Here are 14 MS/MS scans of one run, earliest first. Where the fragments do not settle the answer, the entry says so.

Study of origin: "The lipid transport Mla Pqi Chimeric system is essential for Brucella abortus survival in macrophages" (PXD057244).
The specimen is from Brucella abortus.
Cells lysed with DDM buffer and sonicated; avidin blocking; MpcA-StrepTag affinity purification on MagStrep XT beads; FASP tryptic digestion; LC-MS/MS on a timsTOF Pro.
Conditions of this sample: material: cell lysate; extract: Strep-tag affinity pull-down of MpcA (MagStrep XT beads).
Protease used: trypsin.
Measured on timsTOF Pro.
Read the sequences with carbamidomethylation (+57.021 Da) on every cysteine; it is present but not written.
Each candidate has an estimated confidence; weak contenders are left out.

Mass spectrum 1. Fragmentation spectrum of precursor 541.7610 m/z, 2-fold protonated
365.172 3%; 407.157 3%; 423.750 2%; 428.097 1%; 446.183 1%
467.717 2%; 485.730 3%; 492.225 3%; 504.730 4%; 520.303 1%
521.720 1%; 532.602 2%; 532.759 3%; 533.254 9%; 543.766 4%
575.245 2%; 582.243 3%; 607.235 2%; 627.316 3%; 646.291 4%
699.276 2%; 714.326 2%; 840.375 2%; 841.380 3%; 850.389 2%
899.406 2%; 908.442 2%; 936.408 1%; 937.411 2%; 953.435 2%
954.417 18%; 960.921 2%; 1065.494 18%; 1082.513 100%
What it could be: not identified

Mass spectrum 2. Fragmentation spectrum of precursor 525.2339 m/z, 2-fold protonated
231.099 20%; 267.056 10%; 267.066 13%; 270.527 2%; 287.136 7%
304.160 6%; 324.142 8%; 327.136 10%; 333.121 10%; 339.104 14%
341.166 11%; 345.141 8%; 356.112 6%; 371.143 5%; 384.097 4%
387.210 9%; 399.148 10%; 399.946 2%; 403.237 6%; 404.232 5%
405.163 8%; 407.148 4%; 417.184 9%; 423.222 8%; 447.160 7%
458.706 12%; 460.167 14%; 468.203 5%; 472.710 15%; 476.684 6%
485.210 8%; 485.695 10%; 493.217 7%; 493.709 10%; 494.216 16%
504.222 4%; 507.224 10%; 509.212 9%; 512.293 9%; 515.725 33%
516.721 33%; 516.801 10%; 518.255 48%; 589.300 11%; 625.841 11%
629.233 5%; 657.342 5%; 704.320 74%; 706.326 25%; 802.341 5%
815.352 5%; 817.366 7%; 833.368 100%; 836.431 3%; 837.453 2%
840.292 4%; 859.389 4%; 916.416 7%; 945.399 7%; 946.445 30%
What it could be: unidentified
Seems to contain ions of: NTEDADVER (2+), giving y2 304.16, b3 345.14, b4 460.17, y4 518.26, y6 704.32, y7 833.37

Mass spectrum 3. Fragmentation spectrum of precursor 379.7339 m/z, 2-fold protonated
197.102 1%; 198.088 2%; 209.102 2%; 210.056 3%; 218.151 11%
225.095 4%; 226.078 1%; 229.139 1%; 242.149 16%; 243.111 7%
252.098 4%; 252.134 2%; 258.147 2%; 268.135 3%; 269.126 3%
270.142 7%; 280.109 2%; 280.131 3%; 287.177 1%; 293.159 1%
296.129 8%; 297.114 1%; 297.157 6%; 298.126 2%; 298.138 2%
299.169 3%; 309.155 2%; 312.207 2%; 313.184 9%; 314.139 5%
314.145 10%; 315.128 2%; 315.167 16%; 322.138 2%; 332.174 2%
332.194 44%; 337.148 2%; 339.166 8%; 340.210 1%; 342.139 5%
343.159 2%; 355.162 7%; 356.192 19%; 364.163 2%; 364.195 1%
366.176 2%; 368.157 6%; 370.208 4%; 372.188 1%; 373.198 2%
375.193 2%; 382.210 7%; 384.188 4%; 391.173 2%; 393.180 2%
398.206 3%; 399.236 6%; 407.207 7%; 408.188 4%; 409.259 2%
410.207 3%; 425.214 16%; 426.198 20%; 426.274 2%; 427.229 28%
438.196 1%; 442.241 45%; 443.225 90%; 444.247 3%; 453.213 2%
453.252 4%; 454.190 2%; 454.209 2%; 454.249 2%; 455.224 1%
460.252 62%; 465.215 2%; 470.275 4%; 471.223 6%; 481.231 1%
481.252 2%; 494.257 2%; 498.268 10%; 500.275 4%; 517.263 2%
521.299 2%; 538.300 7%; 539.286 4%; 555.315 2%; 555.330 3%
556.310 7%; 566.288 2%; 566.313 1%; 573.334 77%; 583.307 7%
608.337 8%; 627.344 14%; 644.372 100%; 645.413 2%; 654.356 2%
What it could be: no confident match
Seems to contain ions of: LAIQNAK (2+), giving y2 218.15, y3 332.19, b4 426.27, y4 460.25, y5 573.33, y6 644.37

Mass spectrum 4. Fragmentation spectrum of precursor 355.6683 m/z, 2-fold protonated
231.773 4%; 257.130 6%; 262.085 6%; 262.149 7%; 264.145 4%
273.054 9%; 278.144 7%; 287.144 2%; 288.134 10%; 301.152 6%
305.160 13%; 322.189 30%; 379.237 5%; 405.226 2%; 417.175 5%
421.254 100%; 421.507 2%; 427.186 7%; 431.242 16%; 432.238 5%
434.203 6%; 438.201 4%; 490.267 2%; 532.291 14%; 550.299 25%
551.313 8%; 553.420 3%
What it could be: unidentified

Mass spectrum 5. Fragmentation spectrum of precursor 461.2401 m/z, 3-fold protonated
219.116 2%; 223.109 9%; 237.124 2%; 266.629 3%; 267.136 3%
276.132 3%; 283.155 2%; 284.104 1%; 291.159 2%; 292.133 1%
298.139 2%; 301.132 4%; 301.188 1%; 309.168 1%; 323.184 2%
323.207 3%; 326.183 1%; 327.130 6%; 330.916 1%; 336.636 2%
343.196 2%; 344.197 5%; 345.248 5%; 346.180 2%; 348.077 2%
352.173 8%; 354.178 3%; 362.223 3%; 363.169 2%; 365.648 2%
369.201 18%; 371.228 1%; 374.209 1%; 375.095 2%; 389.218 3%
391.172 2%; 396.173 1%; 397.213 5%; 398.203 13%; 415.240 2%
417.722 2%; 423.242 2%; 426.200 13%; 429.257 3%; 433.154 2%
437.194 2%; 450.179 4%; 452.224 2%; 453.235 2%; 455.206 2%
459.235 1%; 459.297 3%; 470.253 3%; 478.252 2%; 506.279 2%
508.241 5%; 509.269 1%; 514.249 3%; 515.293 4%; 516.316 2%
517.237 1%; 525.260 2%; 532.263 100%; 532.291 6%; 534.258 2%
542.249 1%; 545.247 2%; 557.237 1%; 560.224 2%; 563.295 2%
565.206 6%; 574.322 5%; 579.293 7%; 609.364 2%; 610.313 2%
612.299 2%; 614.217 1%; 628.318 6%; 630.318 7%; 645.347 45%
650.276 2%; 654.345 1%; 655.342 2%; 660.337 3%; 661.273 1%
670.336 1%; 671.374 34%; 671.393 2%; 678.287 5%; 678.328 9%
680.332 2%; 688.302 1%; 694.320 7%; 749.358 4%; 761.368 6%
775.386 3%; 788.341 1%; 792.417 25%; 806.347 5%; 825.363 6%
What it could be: unidentified
Seems to contain ions of: GAFIYHGR (2+), giving b3 276.13, y3 369.20, b4 389.22, y4 532.26, y5 645.35, y6 792.42

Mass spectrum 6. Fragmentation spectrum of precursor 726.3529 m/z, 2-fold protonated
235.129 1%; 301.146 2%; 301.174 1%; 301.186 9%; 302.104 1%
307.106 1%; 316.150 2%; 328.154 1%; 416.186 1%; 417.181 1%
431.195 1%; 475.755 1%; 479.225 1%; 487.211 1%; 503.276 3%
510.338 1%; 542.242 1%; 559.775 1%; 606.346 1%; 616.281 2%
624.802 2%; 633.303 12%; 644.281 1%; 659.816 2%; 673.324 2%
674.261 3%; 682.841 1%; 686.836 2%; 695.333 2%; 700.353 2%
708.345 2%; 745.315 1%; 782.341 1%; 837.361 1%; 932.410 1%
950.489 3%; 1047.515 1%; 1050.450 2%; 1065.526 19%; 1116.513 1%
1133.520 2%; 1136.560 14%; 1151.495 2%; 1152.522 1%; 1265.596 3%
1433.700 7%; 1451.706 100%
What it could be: none found

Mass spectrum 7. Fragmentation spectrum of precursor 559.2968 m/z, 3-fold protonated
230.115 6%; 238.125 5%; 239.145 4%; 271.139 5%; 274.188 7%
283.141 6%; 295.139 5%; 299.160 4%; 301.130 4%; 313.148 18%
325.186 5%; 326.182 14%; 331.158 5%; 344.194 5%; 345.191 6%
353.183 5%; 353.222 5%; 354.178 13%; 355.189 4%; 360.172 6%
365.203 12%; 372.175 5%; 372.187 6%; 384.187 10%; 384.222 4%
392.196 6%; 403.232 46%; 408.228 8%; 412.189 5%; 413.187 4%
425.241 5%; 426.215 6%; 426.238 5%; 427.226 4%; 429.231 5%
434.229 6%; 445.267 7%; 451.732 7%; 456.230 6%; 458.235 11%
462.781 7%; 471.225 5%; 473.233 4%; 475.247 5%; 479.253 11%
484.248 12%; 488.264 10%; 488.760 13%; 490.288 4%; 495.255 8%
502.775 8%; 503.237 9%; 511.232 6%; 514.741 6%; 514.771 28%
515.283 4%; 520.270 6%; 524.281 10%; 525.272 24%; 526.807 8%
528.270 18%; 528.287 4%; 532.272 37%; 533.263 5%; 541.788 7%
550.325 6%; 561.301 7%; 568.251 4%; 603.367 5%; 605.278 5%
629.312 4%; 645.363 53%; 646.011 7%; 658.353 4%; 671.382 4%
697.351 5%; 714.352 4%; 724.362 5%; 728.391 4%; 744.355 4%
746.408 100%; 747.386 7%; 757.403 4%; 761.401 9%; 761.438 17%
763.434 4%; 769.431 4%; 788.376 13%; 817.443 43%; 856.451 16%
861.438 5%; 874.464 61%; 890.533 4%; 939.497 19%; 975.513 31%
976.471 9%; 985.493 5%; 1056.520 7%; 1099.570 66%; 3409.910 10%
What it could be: unknown

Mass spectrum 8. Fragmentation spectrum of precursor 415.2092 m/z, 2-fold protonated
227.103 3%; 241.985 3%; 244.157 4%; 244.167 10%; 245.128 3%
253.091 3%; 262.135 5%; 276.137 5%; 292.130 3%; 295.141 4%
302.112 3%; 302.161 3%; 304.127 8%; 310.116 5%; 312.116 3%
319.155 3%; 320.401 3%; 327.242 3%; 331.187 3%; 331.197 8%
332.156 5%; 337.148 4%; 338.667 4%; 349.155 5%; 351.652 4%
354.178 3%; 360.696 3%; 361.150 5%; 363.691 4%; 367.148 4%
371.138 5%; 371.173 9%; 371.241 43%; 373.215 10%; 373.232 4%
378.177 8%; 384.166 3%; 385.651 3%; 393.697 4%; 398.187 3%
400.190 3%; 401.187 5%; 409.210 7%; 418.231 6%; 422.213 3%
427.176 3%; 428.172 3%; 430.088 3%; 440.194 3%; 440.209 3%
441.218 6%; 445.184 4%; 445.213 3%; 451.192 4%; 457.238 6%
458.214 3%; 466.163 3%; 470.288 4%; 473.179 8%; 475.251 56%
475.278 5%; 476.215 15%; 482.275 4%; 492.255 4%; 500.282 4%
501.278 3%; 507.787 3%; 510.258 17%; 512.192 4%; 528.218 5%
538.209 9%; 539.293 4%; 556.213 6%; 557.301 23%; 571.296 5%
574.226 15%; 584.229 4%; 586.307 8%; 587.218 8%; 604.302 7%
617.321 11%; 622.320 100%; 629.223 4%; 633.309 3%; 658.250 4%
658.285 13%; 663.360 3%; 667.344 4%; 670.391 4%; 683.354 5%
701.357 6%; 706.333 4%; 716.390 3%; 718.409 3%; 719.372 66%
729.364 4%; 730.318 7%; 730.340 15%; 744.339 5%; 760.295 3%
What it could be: no peptide assigned

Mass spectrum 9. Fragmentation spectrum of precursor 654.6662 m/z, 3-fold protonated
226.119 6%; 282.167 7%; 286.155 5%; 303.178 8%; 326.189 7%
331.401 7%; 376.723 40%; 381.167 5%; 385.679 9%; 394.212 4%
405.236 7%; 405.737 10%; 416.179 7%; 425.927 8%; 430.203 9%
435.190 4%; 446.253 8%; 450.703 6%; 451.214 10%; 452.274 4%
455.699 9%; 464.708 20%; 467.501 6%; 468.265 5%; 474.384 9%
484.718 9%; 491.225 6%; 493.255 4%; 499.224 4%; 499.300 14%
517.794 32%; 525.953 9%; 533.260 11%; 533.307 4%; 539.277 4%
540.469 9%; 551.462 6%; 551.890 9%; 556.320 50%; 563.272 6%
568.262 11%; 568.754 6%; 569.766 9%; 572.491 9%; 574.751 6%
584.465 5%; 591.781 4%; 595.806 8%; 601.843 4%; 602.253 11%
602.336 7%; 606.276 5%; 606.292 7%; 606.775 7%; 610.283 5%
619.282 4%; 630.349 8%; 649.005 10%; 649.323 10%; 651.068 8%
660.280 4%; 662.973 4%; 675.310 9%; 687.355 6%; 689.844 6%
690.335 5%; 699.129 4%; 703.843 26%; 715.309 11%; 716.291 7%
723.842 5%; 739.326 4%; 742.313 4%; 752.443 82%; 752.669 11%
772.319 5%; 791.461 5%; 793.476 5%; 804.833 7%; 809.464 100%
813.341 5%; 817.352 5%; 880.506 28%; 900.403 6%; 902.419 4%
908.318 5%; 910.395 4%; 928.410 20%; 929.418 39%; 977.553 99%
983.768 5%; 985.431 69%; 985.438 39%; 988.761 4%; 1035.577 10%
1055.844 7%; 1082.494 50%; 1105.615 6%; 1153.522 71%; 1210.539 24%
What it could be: unidentified

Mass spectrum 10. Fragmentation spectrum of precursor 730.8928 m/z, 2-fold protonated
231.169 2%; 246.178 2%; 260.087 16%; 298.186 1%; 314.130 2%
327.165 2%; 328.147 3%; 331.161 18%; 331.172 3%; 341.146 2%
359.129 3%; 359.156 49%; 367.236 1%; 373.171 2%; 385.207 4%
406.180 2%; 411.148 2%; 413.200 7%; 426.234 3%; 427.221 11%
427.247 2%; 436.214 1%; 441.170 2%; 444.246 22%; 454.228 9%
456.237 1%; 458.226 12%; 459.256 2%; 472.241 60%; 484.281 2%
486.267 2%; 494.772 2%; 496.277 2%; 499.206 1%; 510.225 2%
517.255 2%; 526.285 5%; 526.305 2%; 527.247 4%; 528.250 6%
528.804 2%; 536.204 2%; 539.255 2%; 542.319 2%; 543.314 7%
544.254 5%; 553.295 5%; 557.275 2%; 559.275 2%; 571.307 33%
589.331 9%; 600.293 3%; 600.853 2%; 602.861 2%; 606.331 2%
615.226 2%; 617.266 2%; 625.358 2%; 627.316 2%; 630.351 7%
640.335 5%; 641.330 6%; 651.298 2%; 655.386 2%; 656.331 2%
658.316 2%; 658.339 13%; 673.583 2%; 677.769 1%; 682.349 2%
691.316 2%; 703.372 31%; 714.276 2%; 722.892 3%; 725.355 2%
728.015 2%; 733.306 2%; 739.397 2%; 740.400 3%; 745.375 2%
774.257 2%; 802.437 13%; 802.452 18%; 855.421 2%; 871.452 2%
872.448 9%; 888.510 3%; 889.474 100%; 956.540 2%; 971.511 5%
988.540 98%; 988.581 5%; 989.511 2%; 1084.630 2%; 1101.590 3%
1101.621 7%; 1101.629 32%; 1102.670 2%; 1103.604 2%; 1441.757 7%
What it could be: no confident match
Seems to contain ions of: SGDVIVSVNNQTVK (2+), giving b3 260.09, b4 359.16, b5 472.24, b6 571.31, y5 589.33, b7 658.34, y6 703.37, y7 802.44, b9 871.45, y8 889.47, y9 988.54, y10 1101.63

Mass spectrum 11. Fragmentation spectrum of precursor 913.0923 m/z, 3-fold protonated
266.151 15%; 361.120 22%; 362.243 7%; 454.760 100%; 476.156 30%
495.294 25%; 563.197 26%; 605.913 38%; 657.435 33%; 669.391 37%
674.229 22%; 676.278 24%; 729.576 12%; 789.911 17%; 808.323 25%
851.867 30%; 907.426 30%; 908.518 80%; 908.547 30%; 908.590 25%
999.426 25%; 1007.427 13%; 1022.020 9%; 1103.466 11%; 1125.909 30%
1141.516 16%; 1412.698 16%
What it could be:
- AECGPGADPVALSTDGDSEPAAPSVAAPK, 0.60
Peak assignments:
mz,ion
454.76,y10²⁺
908.52,y10
669.39,y7
907.43,precursor-NH3³⁺
361.12,b3
1007.43,b11-H2O

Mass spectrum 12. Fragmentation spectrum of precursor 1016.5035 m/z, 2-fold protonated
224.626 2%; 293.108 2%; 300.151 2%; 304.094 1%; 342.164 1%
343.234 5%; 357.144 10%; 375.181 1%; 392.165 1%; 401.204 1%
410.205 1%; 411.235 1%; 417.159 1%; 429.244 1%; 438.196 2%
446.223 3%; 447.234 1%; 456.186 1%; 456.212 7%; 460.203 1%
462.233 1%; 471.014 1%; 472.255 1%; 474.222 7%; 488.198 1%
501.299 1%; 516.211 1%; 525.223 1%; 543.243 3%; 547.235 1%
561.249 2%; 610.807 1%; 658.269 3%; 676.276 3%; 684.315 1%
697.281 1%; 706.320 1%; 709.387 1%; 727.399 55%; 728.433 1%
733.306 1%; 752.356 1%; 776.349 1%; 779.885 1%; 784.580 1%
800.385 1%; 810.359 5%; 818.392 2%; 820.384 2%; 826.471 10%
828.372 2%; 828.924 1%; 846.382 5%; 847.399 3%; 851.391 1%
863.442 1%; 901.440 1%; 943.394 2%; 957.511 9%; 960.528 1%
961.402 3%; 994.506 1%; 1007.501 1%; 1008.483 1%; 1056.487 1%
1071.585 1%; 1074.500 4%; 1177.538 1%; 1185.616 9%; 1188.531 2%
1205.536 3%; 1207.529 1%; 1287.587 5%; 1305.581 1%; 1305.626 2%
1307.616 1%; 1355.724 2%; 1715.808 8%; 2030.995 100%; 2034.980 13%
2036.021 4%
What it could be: no peptide assigned
Seems to contain ions of: EGTSVSDGIDIMVPEGTPVK (2+), giving y3 343.23, b5 474.22, y5 501.30, b6 561.25, b7 676.28, y7 727.40, y8 826.47, b9 846.38, y9 957.51, b11 1074.50, y11 1185.62, b12 1205.54, y13 1355.72

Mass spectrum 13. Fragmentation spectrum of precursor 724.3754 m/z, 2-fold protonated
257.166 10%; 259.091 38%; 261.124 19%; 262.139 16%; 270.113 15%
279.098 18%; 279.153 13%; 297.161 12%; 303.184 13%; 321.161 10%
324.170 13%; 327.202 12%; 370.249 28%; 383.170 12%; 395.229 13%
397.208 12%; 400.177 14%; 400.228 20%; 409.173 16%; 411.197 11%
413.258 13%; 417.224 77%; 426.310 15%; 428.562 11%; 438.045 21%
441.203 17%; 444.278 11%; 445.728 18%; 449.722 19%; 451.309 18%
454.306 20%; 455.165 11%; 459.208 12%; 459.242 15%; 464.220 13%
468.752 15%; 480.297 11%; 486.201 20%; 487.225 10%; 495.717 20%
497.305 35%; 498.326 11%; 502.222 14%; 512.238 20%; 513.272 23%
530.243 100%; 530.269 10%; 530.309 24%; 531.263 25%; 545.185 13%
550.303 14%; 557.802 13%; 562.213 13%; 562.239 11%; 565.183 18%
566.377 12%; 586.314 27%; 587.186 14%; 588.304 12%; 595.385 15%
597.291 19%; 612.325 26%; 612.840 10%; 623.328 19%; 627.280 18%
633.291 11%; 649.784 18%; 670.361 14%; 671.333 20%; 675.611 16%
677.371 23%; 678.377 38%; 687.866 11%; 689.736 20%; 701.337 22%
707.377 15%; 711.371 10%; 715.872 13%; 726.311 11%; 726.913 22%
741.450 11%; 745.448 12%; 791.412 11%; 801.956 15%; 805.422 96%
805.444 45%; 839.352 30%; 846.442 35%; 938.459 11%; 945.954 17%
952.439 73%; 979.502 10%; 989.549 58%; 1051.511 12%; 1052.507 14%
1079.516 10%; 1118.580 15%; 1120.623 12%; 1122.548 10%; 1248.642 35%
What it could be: not identified
Seems to contain ions of: GVGIAVLPDYMADK (2+), giving y2 262.14, b4 327.20, y4 464.22, b6 497.31, y5 627.28, y8 952.44, y9 1051.51, y10 1122.55

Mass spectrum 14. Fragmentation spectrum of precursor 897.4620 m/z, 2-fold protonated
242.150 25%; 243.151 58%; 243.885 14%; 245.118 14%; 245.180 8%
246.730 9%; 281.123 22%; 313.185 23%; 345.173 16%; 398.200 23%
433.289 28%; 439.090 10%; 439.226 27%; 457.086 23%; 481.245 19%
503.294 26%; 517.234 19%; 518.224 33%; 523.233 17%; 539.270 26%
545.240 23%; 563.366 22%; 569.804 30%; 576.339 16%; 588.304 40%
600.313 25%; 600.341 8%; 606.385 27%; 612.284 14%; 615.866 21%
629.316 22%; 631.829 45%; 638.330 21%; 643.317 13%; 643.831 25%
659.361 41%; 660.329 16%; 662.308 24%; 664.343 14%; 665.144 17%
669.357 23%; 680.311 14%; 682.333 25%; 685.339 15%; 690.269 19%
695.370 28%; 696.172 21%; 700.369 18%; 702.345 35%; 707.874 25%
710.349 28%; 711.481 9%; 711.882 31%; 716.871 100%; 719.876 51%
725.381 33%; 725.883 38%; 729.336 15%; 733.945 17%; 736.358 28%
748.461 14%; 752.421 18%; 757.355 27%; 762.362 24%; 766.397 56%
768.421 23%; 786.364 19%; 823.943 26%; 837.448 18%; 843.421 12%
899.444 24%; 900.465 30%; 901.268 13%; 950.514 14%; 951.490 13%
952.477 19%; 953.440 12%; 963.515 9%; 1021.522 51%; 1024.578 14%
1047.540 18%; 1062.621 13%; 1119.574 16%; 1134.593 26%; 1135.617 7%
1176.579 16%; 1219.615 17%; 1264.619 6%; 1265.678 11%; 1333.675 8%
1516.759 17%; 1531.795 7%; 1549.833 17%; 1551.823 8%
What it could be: no peptide assigned